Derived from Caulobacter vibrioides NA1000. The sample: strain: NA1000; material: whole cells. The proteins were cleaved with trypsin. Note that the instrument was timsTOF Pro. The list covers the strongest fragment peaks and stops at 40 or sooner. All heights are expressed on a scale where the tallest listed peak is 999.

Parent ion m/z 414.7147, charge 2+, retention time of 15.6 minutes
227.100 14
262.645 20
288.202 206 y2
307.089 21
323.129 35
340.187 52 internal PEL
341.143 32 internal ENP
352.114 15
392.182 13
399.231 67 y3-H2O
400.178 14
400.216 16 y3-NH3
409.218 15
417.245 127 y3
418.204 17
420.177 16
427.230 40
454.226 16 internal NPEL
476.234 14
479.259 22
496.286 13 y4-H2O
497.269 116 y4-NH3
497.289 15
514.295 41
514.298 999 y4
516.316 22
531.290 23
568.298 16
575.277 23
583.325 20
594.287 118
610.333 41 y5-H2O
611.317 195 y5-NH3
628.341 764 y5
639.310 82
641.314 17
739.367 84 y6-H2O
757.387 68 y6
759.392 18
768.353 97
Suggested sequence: AENPELR (confident)
Modifications: none
Theoretical neutral mass: 827.4137 Da
Matched intensity: 79%
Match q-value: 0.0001
Organism: Caulobacter vibrioides
Stretches of unproven order: L6-R7